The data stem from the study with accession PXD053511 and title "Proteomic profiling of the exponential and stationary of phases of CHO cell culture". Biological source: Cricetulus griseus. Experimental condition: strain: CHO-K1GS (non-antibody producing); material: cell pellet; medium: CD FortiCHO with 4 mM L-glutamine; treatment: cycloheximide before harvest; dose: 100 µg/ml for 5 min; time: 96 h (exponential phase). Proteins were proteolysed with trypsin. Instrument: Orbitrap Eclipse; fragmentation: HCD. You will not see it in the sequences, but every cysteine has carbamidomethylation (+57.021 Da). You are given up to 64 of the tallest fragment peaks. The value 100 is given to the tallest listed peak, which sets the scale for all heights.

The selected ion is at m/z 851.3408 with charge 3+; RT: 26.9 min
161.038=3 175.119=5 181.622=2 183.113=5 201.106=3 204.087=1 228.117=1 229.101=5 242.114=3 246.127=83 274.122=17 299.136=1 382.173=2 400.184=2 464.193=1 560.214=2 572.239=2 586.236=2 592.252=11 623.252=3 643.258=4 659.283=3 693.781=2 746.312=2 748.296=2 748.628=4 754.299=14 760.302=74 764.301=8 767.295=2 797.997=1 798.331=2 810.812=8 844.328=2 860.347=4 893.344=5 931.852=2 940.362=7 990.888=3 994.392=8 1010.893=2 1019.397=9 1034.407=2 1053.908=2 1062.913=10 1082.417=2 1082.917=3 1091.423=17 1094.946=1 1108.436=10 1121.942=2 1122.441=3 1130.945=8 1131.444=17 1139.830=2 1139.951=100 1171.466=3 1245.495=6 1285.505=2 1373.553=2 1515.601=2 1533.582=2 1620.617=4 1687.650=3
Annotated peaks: y1 at 175.12, y3 at 464.19, y4 at 592.25, y6 at 764.30, y7 at 893.34, y8 at 994.39, y9 at 1108.44, y10 at 1245.50, y10²⁺ at 623.25, y11 at 1373.55, y12 at 1533.58, y12²⁺ at 767.30, y13 at 1620.62, y13²⁺ at 810.81, y14²⁺ at 860.35, y15²⁺ at 940.36, y16²⁺ at 990.89, y17²⁺ at 1019.40, y18²⁺ at 1062.91, y19²⁺ at 1091.42, y20²⁺ at 1139.95, y20³⁺ at 760.30, y21³⁺ at 798.00, b2 at 274.12, y15-NH3²⁺ at 931.85, y17-NH3²⁺ at 1010.89, y18-H2O²⁺ at 1053.91, y19-H2O²⁺ at 1082.42, y19-NH3²⁺ at 1082.92, y20-H2O²⁺ at 1130.95, y20-NH3²⁺ at 1131.44, a2 at 246.13, internal PGS at 242.11, internal PGSG at 299.14, internal PGSGT at 400.18, internal PGSGTC at 560.21, y21³⁺+i at 798.33
Ranked matches: {"CLPGSGTCVSCQHNTEGDQCER": "99%"}
Monoisotopic mass: 2550.9944 Da
Mass error: +2.4 ppm
Intensity explained: 85%
Bond coverage: 19 of 21
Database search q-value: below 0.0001
Order not shown by the fragments: G17-D18, C20-E21